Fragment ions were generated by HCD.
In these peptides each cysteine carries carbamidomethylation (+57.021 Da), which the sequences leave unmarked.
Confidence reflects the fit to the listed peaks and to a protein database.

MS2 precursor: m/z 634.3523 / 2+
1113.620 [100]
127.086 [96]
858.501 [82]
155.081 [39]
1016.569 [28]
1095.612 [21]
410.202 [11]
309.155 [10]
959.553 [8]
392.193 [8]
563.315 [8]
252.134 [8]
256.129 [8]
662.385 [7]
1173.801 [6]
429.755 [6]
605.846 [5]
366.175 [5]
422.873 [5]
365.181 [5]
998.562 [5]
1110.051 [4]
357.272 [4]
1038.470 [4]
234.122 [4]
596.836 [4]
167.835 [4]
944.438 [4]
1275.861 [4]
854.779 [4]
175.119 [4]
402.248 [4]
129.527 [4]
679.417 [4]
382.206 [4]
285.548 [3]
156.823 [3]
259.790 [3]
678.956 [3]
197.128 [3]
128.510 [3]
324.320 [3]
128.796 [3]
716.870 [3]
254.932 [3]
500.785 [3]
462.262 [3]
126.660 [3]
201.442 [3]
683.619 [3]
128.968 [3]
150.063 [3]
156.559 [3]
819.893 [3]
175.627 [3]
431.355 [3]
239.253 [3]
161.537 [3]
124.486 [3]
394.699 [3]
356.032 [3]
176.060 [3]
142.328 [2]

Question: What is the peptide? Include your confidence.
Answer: GPPGTPVVTLSSR
Assignment confidence: 0.99

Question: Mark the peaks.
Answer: 175.119 -> y1, 462.262 -> y4, 563.315 -> y5, 662.385 -> y6, 858.501 -> y8, 429.755 -> y8²⁺, 959.553 -> y9, 1016.569 -> y10, 1113.620 -> y11, 605.846 -> y12²⁺, 155.081 -> b2, 252.134 -> b3, 309.155 -> b4, 410.202 -> b5, 998.562 -> y10-H2O, 1095.612 -> y11-H2O, 596.836 -> y12-H2O²⁺, 234.122 -> b3-H2O, 392.193 -> b5-H2O, 127.086 -> a2, 382.206 -> a5, 197.128 -> internal PV, 256.129 -> internal PGT

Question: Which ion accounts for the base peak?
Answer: You are looking at y11 at m/z 1113.620, which corresponds to the last 11 residues (PGTPVVTLSSR), charge 1+.